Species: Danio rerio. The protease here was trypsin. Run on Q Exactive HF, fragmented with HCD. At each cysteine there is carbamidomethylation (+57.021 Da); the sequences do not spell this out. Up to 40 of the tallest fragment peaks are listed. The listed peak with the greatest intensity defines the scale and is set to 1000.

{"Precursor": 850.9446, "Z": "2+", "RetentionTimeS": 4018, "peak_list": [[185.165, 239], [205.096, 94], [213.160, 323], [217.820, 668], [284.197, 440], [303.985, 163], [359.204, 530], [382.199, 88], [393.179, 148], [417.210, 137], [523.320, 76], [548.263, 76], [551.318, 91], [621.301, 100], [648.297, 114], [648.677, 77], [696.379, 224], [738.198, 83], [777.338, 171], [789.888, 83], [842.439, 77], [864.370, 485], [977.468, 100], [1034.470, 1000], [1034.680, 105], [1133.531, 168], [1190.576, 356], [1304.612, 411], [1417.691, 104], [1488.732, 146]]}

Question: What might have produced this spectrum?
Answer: VLALNGVGLSESSDPSR (almost certain, 99%)

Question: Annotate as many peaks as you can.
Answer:
- 185.17: a2
- 213.16: b2
- 284.20: b3
- 359.20: y3
- 551.32: b6-NH3
- 648.30: y6
- 777.34: y7
- 842.44: precursor-NH3++
- 864.37: y8
- 1034.47: y10
- 1190.58: y12
- 1304.61: y13
- 1417.69: y14
- 1488.73: y15

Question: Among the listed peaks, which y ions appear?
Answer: y3, y6, y7, y8, y10, y12, y13, y14 and y15.

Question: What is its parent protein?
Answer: Neural cell adhesion molecule L1 (nrcama, A0A8M2BC02), residues 720 to 736.